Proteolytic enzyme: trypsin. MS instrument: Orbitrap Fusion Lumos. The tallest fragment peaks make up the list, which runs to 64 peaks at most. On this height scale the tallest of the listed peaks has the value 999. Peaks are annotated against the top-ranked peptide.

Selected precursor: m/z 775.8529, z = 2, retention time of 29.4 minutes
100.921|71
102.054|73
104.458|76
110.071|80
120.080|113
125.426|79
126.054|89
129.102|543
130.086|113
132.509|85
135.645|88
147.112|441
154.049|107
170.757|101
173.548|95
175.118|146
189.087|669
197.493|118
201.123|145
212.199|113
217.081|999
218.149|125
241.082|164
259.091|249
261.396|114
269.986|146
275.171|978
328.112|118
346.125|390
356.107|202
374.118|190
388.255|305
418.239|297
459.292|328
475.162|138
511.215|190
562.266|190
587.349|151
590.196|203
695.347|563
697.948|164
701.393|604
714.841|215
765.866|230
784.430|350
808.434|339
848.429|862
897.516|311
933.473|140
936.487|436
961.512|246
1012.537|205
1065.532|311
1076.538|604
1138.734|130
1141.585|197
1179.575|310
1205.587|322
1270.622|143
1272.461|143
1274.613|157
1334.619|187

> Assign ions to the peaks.
147.112 = y1+, 218.149 = y2+, 275.171 = y3+, 388.255 = y4+, 459.292 = y5+, 587.349 = y6+, 701.393 = y7+, 848.429 = y8+, 961.512 = y9+, 1076.538 = y10+, 1205.587 = y11+, 1334.619 = y12+, 217.081 = b2+, 346.125 = b3+, 475.162 = b4+, 590.196 = b5+, 129.102 = y1-H2O+, 130.086 = y1-NH3+, 201.123 = y2-NH3+, 784.430 = y8-CH4SO+, 897.516 = y9-CH4SO+, 1012.537 = y10-CH4SO+, 1141.585 = y11-CH4SO+, 1270.622 = y12-CH4SO+, 328.112 = b3-H2O+, 189.087 = a2+, 241.082 = internal EE-H2O, 259.091 = internal EE, 356.107 = internal EED-H2O, 374.118 = internal EED, 102.054 = imm(E)

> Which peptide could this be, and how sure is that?
SEEEDIM[Oxidation]NQAIGAK (99%)

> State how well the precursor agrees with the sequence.
-1.1 ppm, based on a calculated m/z of 775.8538.

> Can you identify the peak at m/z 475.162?
The ion b4+ gives the peak at m/z 475.162; it corresponds to the first 4 residues (SEEE), charge 1+.

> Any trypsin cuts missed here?
No missed cleavages.